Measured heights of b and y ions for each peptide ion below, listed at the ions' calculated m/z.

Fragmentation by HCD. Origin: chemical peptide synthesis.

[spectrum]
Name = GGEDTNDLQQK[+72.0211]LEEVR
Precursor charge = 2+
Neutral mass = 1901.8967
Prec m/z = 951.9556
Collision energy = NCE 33
115.050 / 64 (b(2))
175.119 / 495 (y(1))
244.093 / 148 (b(3))
274.187 / 519 (y(2))
359.120 / 139 (b(4))
403.230 / 455 (y(3))
460.167 / 131 (b(5))
532.273 / 496 (y(4))
574.210 / 42 (b(6))
645.357 / 644 (y(5))
802.321 / 58 (b(8))
845.473 / 707 (y(6))
973.531 / 880 (y(7))
1101.590 / 999 (y(8))
1214.674 / 629 (y(9))
1329.701 / 555 (y(10))
1443.744 / 471 (y(11))
1544.792 / 212 (y(12))
1659.818 / 58 (y(13))

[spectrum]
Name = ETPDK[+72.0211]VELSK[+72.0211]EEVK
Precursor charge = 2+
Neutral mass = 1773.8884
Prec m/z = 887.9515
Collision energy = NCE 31
147.113 / 293 (y(1))
231.098 / 256 (b(2))
246.181 / 147 (y(2))
328.150 / 5 (b(3))
375.224 / 132 (y(3))
504.266 / 151 (y(4))
517.274 / 86 (y(8)++)
643.293 / 105 (b(5))
666.866 / 56 (y(10)++)
704.383 / 143 (y(5))
742.362 / 95 (b(6))
772.906 / 999 (y(12)++)
791.415 / 448 (y(6))
871.404 / 119 (b(7))
904.499 / 315 (y(7))
984.488 / 19 (b(8))
1033.541 / 857 (y(8))
1132.610 / 617 (y(9))
1332.726 / 161 (y(10))
1447.753 / 92 (y(11))
1544.805 / 183 (y(12))

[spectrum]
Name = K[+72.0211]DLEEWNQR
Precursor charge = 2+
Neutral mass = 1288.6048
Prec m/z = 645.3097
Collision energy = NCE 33
175.119 / 301 (y(1))
303.178 / 123 (y(2))
316.150 / 967 (b(2))
417.220 / 297 (y(3))
429.234 / 439 (b(3))
558.277 / 78 (b(4))
603.300 / 564 (y(4))
687.320 / 34 (b(5))
732.342 / 766 (y(5))
861.385 / 815 (y(6))
974.469 / 999 (y(7))
1089.496 / 837 (y(8))

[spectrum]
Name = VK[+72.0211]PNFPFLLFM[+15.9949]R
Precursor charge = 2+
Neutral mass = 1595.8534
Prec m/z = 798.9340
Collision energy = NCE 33
175.119 / 610 (y(1))
300.192 / 860 (b(2))
470.260 / 151 (y(7)++)
543.794 / 112 (y(8)++)
582.307 / 82 (y(4))
649.342 / 185 (y(10)++)
695.391 / 173 (y(5))
842.459 / 174 (y(6))
939.512 / 999 (y(7))
1015.561 / 104 (b(8))
1086.580 / 179 (y(8))
1297.676 / 867 (y(10))

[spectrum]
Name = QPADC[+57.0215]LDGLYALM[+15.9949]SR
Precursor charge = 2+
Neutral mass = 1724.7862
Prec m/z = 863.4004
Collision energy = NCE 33
175.119 / 100 (y(1))
409.186 / 999 (y(3))
522.270 / 229 (y(4))
593.308 / 119 (y(5))